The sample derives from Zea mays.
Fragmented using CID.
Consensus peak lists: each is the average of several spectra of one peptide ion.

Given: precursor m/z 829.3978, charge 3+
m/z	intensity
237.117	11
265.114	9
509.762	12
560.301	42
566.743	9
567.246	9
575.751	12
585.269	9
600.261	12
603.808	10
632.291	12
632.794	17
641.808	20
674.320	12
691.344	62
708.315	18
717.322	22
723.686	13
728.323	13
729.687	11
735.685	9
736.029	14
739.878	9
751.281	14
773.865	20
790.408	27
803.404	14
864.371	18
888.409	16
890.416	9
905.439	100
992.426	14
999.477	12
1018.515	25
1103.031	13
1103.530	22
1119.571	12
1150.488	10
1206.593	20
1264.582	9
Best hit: TYPEEM[Oxidation]IQ[Deamidated]TGISTIDVMNSIAR
Probability: 90%
Other contenders: nothing close
Modifications: oxidation on M6 and deamidation on Q8 | Matched intensity: 50%
Peaks accounted for: 237.117 = a2, 265.114 = b2, 509.762 = y9 2+, 560.301 = y5, 603.808 = y11 2+, 674.320 = y6-NH3, 691.344 = y6, 790.408 = y7, 888.409 = y8-NH3, 905.439 = y8, 1018.515 = y9, 1119.571 = y10, 1206.593 = y11